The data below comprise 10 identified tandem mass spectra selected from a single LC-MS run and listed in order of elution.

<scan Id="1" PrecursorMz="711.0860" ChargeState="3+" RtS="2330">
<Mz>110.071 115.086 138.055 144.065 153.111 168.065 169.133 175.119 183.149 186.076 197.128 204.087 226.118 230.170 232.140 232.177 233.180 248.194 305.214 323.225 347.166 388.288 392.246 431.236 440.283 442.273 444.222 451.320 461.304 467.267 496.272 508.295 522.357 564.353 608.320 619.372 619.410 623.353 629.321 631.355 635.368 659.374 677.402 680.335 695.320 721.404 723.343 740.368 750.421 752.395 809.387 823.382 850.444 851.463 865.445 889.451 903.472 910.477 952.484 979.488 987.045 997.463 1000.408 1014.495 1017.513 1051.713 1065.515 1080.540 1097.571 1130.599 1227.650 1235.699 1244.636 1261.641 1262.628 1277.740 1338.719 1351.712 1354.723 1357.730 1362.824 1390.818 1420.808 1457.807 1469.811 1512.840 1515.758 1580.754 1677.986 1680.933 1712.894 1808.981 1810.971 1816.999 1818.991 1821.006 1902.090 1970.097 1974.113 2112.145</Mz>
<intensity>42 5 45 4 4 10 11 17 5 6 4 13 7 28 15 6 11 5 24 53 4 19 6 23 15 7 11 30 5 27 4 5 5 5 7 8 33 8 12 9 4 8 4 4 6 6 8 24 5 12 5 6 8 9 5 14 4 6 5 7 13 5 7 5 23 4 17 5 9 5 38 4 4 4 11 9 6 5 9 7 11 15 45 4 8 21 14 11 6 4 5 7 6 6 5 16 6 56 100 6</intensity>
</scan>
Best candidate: (+304.21)-SSEIEETK(+304.21)PAK(+304.21)
Match probability: 0.90
Share of listed intensity explained: 13%
Protein: NADH dehydrogenase [ubiquinone] 1 alpha subcomplex subunit 9, mitochondrial (Ndufa9, Q5BK63)
Residues the ladder does not order: S2-E3
Fragment assignments:
451.320 y1+
522.357 y2+
619.410 y3+
1051.713 y4+
392.246 b1+
608.320 b3+
721.404 b4+
850.444 b5+
979.488 b6+
1080.540 b7+
1512.840 b8+
1680.933 b10+
305.214 tag ion

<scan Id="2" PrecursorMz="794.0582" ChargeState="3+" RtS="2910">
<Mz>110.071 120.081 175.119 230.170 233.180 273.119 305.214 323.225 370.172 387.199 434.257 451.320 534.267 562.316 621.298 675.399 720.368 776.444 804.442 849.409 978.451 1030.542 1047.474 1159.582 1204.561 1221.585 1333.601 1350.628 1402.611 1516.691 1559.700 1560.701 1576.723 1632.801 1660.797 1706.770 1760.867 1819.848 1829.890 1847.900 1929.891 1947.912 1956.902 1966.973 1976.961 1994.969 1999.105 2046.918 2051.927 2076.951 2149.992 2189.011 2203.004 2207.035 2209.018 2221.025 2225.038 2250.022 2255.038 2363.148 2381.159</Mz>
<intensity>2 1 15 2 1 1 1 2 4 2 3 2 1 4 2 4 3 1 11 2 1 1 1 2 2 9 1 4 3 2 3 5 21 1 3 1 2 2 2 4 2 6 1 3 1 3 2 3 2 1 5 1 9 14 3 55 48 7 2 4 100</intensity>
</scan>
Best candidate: (+304.21)-EQLEPEESREEVSFPDR
Match probability: 0.99
Share of listed intensity explained: 26%
Protein: Secretogranin-1 (Chgb, O35314)
Residues the ladder does not order: P5-E6, S8-R9, P15-D16
Fragment assignments:
175.119 y1+
387.199 y3+
534.267 y4+
621.298 y5+
720.368 y6+
849.409 y7+
978.451 y8+
1221.585 y10+
1350.628 y11+
1576.723 y13+
434.257 b1+
562.316 b2+
675.399 b3+
804.442 b4+
1030.542 b6+
1159.582 b7+
1660.797 b11+
273.119 y2-NH3+
370.172 y3-NH3+
1204.561 y10-NH3+
1333.601 y11-NH3+
1559.700 y13-NH3+
1929.891 y16-NH3+
2189.011 b16-NH3+
776.444 a4+
1632.801 a11+
120.081 immonium F
305.214 tag ion

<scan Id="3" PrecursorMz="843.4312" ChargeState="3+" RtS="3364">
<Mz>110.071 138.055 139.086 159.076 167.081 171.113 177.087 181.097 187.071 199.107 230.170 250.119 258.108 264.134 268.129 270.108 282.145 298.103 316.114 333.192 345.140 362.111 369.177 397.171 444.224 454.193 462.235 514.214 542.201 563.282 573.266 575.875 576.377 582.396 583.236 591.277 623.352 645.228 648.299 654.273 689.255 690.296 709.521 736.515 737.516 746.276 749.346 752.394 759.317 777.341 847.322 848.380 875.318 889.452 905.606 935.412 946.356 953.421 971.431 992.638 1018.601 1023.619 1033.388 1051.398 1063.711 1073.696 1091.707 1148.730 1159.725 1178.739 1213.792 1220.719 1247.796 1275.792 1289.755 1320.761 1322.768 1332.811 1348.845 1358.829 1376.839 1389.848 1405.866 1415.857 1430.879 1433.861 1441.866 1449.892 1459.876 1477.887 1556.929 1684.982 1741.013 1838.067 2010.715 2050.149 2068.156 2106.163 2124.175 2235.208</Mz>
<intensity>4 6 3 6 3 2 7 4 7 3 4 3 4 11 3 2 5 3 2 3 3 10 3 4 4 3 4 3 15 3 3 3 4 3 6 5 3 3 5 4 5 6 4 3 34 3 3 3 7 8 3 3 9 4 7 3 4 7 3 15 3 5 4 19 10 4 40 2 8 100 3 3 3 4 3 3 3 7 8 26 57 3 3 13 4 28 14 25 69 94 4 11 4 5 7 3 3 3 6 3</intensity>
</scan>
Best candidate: (+304.21)-K(+304.21)PASVSPTTPPS(+79.97)PTEGEAS
Match probability: 0.99
Share of listed intensity explained: 67%
Protein: Cytoplasmic dynein 1 light intermediate chain 1 (Dync1li1, Q9QXU8)
Residues the ladder does not order: P2-A3, P10-S12, P13-E17, A18-S19
Fragment assignments:
177.087 y2+
690.296 y7+
1051.398 y10+
737.516 b1+
905.606 b3+
992.638 b4+
1091.707 b5+
1178.739 b6+
1275.792 b7+
1376.839 b8+
1477.887 b9+
159.076 y2-H2O+
345.140 y4-H2O+
759.317 y8-H3PO4+
953.421 y10-H3PO4+
1033.388 y10-H2O+
1073.696 b5-H2O+
1358.829 b8-H2O+
1459.876 b9-H2O+
1556.929 b10-H2O+
1741.013 b12-H3PO4+
1838.067 b13-H3PO4+
2068.156 b15-H3PO4+
709.521 a1+
1063.711 a5+
1247.796 a7+
1348.845 a8+
1449.892 a9+
171.113 int PT-CO
181.097 int PT-H2O
187.071 int EG
199.107 int PT
258.108 int GEA
298.103 int EGE-H2O
316.114 int EGE
362.111 int PPS(+79.97)
514.214 int PTEGE
689.255 int PPS(+79.97)PTE

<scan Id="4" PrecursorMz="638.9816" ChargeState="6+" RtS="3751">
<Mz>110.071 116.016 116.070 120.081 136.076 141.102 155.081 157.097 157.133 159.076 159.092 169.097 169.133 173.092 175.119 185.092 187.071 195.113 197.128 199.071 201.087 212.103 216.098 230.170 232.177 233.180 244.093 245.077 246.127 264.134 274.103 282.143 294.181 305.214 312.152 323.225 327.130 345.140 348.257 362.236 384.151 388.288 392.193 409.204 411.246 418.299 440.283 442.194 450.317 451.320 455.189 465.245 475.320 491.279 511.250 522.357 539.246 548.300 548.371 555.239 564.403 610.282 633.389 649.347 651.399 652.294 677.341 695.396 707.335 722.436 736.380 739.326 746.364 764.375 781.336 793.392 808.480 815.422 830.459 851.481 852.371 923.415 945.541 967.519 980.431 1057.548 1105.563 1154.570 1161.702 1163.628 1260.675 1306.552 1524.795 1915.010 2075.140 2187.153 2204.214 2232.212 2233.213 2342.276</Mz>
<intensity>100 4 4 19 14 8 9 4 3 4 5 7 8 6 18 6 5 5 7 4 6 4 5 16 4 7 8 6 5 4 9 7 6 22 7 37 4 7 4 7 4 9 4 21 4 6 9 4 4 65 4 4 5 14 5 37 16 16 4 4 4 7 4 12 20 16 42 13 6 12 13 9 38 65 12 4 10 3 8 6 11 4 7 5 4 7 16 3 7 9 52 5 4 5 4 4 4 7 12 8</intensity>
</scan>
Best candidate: (+304.21)-GEGESPPVN(+0.98)GADEAAGATGDAIEPAPPSQEAEAK(+304.21)
Match probability: 0.90
Share of listed intensity explained: 46%
Protein: MARCKS-related protein (Marcksl1, Q9EPH2)
Residues the ladder does not order: P6-V8, N9-A25, P27-Q29
Fragment assignments:
451.320 y1+
522.357 y2+
651.399 y3+
722.436 y4+
851.481 y5+
1163.628 y8+
1260.675 y9+
362.236 b1+
491.279 b2+
548.300 b3+
677.341 b4+
764.375 b5+
1057.548 b8+
633.389 y3-H2O+
746.364 b5-H2O+
1154.570 b9-H2O+
649.347 a4+
736.380 a5+
244.093 int N(+0.98)GA
264.134 int SPP-H2O
274.103 int GES
282.143 int SPP
294.181 int PPV
327.130 int SQE-H2O
345.140 int SQE
442.194 int PSQE
539.246 int PPSQE
555.239 int PVN(+0.98)GAD
610.282 int PPSQEA
305.214 tag ion

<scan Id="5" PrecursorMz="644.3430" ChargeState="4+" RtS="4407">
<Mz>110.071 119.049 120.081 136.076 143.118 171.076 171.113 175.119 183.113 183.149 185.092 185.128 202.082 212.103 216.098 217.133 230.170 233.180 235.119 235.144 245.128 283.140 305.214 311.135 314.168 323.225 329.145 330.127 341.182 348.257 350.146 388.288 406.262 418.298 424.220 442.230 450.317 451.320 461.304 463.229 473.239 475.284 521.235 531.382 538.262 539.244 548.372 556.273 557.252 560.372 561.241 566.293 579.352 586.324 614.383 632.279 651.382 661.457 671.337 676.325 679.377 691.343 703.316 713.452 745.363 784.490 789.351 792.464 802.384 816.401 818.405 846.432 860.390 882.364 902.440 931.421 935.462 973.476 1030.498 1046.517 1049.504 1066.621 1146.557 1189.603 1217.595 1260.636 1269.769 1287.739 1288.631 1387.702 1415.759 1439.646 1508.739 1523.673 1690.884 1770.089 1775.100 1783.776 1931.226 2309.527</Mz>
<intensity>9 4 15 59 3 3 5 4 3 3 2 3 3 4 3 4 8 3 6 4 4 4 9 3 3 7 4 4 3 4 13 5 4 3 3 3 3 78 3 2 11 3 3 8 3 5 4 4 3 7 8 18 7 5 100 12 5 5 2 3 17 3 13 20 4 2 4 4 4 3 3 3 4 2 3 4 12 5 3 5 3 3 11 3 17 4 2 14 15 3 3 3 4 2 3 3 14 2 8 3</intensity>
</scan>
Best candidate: IGSTTNPFLDIPHDPNAAVYK(+304.21)
Match probability: 0.99
Share of listed intensity explained: 54%
Protein: Pleckstrin and Sec7 domain containing 3 (Psd3, A0A8I5Y8H6)
Residues the ladder does not order: I1-G2, S3-P7, L9-D10, P12-D14, P15-A17
Fragment assignments:
451.320 y1+
614.383 y2+
713.452 y3+
784.490 y4+
1066.621 y7+
1415.759 y10+
586.324 y13+++
171.113 b2+
671.337 b7+
818.405 b8+
1046.517 b10+
1508.739 b14+
341.182 b4-H2O+
442.230 b5-H2O+
556.273 b6-H2O+
557.252 b6-NH3+
143.118 a2+
212.103 int NP
216.098 int TN
217.133 int PF-CO
235.119 int PH
245.128 int PF
283.140 int PNA
350.146 int PHD
463.229 int DIPH
473.239 int PFLD
561.241 int PHDPN
632.279 int PHDPNA
110.071 immonium H
120.081 immonium F
136.076 immonium Y
305.214 tag ion

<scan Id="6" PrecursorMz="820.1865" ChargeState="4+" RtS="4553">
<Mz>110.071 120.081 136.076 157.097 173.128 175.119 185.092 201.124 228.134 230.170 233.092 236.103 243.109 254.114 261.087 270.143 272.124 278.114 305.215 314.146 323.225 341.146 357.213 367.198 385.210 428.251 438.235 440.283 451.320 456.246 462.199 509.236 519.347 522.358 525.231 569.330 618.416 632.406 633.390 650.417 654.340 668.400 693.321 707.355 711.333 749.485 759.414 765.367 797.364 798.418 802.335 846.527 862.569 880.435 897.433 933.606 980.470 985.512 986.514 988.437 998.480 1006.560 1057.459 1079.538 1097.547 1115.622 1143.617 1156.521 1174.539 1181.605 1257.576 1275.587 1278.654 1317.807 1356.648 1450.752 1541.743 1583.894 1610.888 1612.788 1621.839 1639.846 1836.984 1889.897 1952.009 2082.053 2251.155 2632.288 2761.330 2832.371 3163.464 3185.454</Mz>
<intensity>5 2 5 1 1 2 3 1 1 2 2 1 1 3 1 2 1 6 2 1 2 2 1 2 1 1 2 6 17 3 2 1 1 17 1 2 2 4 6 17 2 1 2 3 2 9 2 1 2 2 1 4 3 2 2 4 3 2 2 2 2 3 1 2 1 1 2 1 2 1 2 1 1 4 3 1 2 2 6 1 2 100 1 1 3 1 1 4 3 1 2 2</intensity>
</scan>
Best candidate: YNPSPDQSVSVTVTTNQAAPSSIALVQAK(+304.21)
Match probability: 0.99
Share of listed intensity explained: 37%
Protein: receptor protein-tyrosine kinase (Epha4, D3ZZK3)
Residues the ladder does not order: Y1-N2, P3-S4, P5-Q7, S8-V9, S10-V11, V13-A18, P20-I23
Fragment assignments:
451.320 y1+
522.358 y2+
650.417 y3+
749.485 y4+
862.569 y5+
933.606 y6+
1317.807 y10+
278.114 b2+
462.199 b4+
802.335 b7+
988.437 b9+
1174.539 b11+
1275.587 b12+
1889.897 b18+
632.406 y3-H2O+
633.390 y3-NH3+
261.087 b2-NH3+
1057.459 b10-H2O+
1156.521 b11-H2O+
1257.576 b12-H2O+
1356.648 b13-H2O+
254.114 int PSS-H2O
272.124 int PSS
314.146 int NQA
341.146 int PDQ
385.210 int PSSI
456.246 int PSSIA
525.231 int PSPDQ
569.330 int PSSIAL
136.076 immonium Y
305.215 tag ion

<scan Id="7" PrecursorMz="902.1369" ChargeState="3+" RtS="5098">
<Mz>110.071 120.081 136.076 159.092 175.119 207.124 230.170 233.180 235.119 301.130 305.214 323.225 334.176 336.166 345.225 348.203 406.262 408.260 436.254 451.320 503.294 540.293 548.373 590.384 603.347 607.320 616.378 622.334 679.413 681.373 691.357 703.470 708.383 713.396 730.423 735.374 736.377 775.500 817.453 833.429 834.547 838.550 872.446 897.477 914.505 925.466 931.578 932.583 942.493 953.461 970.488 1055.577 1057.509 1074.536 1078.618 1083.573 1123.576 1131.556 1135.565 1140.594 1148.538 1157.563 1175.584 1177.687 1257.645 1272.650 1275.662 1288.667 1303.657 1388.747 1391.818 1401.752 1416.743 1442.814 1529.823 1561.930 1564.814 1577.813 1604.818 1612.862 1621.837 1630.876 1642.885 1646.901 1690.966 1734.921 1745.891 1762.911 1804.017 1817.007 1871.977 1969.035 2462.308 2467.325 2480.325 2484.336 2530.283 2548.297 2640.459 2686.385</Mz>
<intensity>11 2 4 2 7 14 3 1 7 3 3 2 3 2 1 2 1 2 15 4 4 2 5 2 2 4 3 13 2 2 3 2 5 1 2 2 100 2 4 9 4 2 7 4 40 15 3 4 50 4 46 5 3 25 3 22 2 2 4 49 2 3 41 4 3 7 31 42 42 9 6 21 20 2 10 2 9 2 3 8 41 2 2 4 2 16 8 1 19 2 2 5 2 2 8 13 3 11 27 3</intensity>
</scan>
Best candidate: (+304.21)-MWNPHLGYILTC(+57.02)PSNLGTGLR
Match probability: 0.99
Share of listed intensity explained: 78%
Protein: Creatine kinase B-type (Ckb, P07335)
Residues the ladder does not order: G17-T18, G19-L20
Fragment assignments:
175.119 y1+
345.225 y3+
503.294 y5+
616.378 y6+
730.423 y7+
817.453 y8+
914.505 y9+
1074.536 y10+
1175.584 y11+
1288.667 y12+
1401.752 y13+
1564.814 y14+
1621.837 y15+
1734.921 y16+
1871.977 y17+
1969.035 y18+
436.254 b1+
622.334 b2+
736.377 b3+
833.429 b4+
970.488 b5+
1083.573 b6+
1140.594 b7+
1303.657 b8+
1416.743 b9+
1529.823 b10+
1630.876 b11+
2530.283 b20+
713.396 y7-NH3+
897.477 y9-NH3+
1057.509 y10-NH3+
1157.563 y11-H2O+
1604.818 y15-NH3+
953.461 b5-NH3+
1123.576 b7-NH3+
1612.862 b11-H2O+
408.260 a1+
708.383 a3+
942.493 a5+
1055.577 a6+
1275.662 a8+
1388.747 a9+
207.124 int PH-CO
235.119 int PH
301.130 int WN
334.176 int LGY
348.203 int PHL
681.373 int PHLGYI
110.071 immonium H
136.076 immonium Y
159.092 immonium W
305.214 tag ion

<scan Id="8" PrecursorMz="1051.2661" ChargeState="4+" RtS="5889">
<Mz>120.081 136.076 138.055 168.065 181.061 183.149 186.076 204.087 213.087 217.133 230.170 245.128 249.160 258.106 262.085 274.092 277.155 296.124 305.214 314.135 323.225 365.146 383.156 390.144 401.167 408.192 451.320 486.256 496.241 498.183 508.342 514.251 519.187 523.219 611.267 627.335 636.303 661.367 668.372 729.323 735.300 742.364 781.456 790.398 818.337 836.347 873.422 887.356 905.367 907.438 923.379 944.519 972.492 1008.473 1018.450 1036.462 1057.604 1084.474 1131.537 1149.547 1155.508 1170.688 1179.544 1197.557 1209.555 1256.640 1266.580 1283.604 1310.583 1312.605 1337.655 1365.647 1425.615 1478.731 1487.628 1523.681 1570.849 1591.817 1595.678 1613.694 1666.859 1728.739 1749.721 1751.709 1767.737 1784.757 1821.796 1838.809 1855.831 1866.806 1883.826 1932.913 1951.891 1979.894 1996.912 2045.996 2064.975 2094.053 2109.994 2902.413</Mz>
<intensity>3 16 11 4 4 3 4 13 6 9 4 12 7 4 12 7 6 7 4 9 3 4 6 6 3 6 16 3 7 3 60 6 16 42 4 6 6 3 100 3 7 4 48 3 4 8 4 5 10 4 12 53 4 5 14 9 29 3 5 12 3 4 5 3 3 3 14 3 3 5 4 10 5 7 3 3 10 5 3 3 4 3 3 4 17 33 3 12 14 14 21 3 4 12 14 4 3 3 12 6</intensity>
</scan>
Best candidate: NM(+15.99)QEPIALHEMDTSNGVLLPFYDPDTSIIYLC(+57.02)GK(+304.21)
Match probability: 0.99
Share of listed intensity explained: 69%
Protein: Coronin (Coro1c, A6J220)
Residues the ladder does not order: N1-M2, P5-I6, A7-E10, T13-S14, N15-G16, P20-D23, P24-S27
Fragment assignments:
451.320 y1+
508.342 y2+
668.372 y3+
781.456 y4+
944.519 y5+
1057.604 y6+
1170.688 y7+
1570.849 y11+
262.085 b2+
390.144 b3+
519.187 b4+
729.323 b6+
1179.544 b10+
1310.583 b11+
1425.615 b12+
1613.694 b14+
1784.757 b16+
1883.826 b17+
1996.912 b18+
2109.994 b19+
1595.678 b14-H2O+
1767.737 b16-NH3+
1866.806 b17-NH3+
1932.913 b18-CH4SO+
1979.894 b18-NH3+
2045.996 b19-CH4SO+
1855.831 a17+
213.087 int DP
217.133 int PF-CO
245.128 int PF
249.160 int IY-CO
277.155 int IY
296.124 int PDT-H2O
314.135 int PDT
401.167 int PDTS
408.192 int PFY
514.251 int PDTSI
523.219 int PFYD
627.335 int PDTSII
661.367 int PIALHE
735.300 int PFYDPD
120.081 immonium F
136.076 immonium Y
305.214 tag ion

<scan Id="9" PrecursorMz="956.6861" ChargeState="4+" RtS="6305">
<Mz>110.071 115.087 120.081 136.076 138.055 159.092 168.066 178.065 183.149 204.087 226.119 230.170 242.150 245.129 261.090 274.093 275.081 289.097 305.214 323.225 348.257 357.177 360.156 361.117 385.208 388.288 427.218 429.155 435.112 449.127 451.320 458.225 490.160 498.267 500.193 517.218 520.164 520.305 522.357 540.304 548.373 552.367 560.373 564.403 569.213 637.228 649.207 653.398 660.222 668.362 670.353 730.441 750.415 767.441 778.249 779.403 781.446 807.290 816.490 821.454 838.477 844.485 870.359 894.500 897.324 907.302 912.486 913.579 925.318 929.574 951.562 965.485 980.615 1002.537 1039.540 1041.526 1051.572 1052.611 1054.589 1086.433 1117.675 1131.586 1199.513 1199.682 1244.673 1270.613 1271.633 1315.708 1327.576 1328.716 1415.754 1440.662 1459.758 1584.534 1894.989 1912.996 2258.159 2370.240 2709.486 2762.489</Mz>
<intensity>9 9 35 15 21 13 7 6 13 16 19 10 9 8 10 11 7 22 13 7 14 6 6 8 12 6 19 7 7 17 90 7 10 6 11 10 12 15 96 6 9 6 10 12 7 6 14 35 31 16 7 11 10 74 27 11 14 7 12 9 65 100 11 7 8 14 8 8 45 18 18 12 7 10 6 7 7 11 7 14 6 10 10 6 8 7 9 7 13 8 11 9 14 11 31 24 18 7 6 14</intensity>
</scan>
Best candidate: C(+57.02)QC(+57.02)AEEFPQC(+57.02)NC(+57.02)PITDIQIMEFTLANMAK(+304.21)
Match probability: 0.99
Share of listed intensity explained: 53%
Protein: BMP/retinoic acid-inducible neural-specific protein 1 (Brinp1, Q925T8)
Residues the ladder does not order: C1-Q2, P8-C12, P13-I19
Fragment assignments:
451.320 y1+
522.357 y2+
653.398 y3+
767.441 y4+
838.477 y5+
951.562 y6+
1052.611 y7+
1199.682 y8+
1328.716 y9+
1459.758 y10+
289.097 b2+
449.127 b3+
520.164 b4+
649.207 b5+
778.249 b6+
925.318 b7+
1584.534 b12+
750.415 y4-NH3+
821.454 y5-NH3+
907.302 b7-H2O+
897.324 a7+
226.119 int PQ
242.150 int IQ
245.129 int FP
261.090 int ME
275.081 int C(+57.02)N
357.177 int DIQ
361.117 int C(+57.02)AE
427.218 int PITD
435.112 int C(+57.02)NC(+57.02)
458.225 int TDIQ
490.160 int C(+57.02)AEE
500.193 int PQC(+57.02)N
540.304 int PITDI
660.222 int PQC(+57.02)NC(+57.02)
668.362 int PITDIQ
120.081 immonium F
305.214 tag ion

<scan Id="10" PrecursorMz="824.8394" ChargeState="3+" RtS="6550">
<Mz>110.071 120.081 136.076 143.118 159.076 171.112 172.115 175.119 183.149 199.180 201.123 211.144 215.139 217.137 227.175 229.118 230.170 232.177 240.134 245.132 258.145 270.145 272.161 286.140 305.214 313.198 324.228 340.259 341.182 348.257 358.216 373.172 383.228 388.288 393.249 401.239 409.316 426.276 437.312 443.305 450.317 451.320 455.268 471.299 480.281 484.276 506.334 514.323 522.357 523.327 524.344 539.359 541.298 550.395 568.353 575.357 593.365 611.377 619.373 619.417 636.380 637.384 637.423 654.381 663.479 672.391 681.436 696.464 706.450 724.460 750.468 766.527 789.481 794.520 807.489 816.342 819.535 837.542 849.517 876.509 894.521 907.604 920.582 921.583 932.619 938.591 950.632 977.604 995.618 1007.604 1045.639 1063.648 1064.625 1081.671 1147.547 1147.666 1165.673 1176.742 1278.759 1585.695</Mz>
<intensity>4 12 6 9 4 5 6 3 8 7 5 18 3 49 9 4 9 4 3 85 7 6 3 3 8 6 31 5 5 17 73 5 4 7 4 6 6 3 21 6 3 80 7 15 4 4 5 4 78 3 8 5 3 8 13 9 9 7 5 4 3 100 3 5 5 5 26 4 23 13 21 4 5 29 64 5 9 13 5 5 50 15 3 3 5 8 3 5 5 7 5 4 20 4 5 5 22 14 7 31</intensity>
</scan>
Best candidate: MLILPLIISSLITGLSGLDAK(+304.21)
Match probability: 0.99
Share of listed intensity explained: 75%
Residues the ladder does not order: M1-L2
Fragment assignments:
451.320 y1+
522.357 y2+
637.384 y3+
750.468 y4+
807.489 y5+
894.521 y6+
1007.604 y7+
1064.625 y8+
1165.673 y9+
1278.759 y10+
245.132 b2+
358.216 b3+
471.299 b4+
568.353 b5+
681.436 b6+
794.520 b7+
907.604 b8+
1081.671 b10+
619.373 y3-H2O+
789.481 y5-H2O+
876.509 y6-H2O+
1147.666 y9-H2O+
1063.648 b10-H2O+
1176.742 b11-H2O+
217.137 a2+
443.305 a4+
766.527 a7+
143.118 int GL-CO
159.076 int TG
171.112 int GL
183.149 int LP-CO
199.180 int LI-CO
201.123 int IS
211.144 int LP
215.139 int IT
227.175 int LI
229.118 int LD
240.134 int GLS-H2O
258.145 int GLS
272.161 int ITG
286.140 int GLD
324.228 int ILP
340.259 int LIL
373.172 int SGLD
401.239 int IISS
437.312 int LILP
524.344 int PLIIS
611.377 int PLIISS
305.214 tag ion

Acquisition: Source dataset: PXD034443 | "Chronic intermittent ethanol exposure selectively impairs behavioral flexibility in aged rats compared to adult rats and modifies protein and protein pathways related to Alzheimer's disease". Sampled organism(s): Rattus norvegicus. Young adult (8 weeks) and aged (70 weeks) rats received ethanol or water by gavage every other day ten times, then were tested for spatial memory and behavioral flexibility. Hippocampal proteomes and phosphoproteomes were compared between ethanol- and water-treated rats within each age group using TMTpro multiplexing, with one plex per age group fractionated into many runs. The sample: material: hippocampus; time: young adult (8 weeks old at start); tmt mix: ethanol gavage and water gavage rats; fraction: 23. The protease here was trypsin. The mass spectrometer used for acquisition was Q Exactive HF.